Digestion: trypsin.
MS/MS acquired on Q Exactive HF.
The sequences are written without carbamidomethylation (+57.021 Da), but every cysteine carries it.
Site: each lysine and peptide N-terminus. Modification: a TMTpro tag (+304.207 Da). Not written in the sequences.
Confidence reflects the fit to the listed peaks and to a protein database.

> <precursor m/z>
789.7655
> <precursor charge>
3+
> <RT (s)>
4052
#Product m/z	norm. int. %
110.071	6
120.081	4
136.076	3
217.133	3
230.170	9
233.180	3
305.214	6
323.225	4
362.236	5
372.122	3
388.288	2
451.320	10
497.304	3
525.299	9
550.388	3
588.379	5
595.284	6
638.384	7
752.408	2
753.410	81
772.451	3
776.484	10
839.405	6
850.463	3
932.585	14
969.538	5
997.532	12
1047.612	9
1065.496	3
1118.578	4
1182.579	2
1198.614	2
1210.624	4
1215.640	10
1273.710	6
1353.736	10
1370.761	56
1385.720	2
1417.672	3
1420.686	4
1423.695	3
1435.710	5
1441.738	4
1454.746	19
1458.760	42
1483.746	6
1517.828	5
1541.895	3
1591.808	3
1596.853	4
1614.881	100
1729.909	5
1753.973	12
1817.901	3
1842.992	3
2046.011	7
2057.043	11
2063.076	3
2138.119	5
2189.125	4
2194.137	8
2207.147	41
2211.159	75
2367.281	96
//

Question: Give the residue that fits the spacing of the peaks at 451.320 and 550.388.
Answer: Subtraction gives 99.068, which matches the residue mass of valine (V) (99.068).

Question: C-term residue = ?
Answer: Lysine [K].

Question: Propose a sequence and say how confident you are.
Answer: GYLDPFPPEDRPEVK
Chance of being right: 99%

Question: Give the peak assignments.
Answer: imm F 120.08; imm Y 136.08; whole tag 305.21; b1 362.24; y1 451.32; a2 497.30; b2 525.30; y2 550.39; internal-PPEDR 595.28; b3 638.38; b4 753.41; y4 776.48; b5 850.46; y5 932.59; a6 969.54; b6 997.53; y6 1047.61; y8 1273.71; y9-NH3 1353.74; y9 1370.76; b10 1435.71; y10 1517.83; b11 1591.81; y11 1614.88; y12 1729.91; b13 1817.90; y13 1842.99; precursor 2367.28

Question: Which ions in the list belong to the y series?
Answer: y1, y2, y4, y5, y6, y8, y9, y10, y11, y12 and y13.

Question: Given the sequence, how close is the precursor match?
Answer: The calculated m/z comes out at 789.7662, for an error of -0.9 ppm.

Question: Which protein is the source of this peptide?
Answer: Contactin-1 (Cntn1, Q63198), residues 133 to 147.

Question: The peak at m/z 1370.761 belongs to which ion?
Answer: For m/z 1370.761, the assignment is y9: the last 9 residues (PPEDRPEVK), charge 1+.